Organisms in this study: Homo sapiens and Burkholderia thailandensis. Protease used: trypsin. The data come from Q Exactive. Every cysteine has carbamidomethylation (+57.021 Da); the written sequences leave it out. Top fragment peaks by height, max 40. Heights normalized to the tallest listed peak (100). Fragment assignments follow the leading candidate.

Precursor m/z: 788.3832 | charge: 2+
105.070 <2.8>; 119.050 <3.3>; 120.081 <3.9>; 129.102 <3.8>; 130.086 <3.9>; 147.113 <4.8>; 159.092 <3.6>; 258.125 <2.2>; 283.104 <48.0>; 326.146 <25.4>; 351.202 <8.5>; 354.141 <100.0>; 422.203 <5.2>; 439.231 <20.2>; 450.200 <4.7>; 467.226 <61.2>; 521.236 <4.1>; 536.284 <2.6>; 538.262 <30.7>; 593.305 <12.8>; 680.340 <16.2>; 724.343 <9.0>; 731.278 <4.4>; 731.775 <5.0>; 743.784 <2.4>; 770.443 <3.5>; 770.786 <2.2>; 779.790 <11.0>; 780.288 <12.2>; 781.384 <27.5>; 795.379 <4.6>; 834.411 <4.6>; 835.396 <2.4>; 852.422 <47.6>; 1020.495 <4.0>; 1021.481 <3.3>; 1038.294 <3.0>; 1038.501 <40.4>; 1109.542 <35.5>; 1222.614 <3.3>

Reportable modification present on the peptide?
Yes, the peptide carries cyclisation to pyroglutamate on the N-terminus.

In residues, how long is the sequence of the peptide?
16 residues in total.

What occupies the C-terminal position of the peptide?
Lysine (K).

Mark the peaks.
imm(F) 120.081; y1-H2O 129.102; y1-NH3 130.086; y1 147.113; imm(W) 159.092; internal AW 258.125; b3 283.104; a4 326.146; y3 351.202; b4 354.141; a5 439.231; b5-NH3 450.200; b5 467.226; b6-NH3 521.236; y5 536.284; b6 538.262; y6 593.305; y7 680.340; b7 724.343; y8 781.384; b8 795.379; y9-H2O 834.411; y9-NH3 835.396; y9 852.422; y10-H2O 1020.495; y10-NH3 1021.481; y10 1038.501; y11 1109.542; y12 1222.614

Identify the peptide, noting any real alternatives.
1. (-17.03)-QGNALAWATSGGQGFK (near certain, 99%)

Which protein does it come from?
Small ribosomal subunit protein uS11 (rpsK, Q2SU51, Burkholderia thailandensis), residues 42 to 57.

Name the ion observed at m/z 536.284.
Ion y5 is the peak at m/z 536.284: the last 5 residues (GQGFK), charge 1+.

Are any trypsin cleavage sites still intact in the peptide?
It has none.

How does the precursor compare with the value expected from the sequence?
That is an error of +2.6 ppm, since the calculated m/z is 788.3812.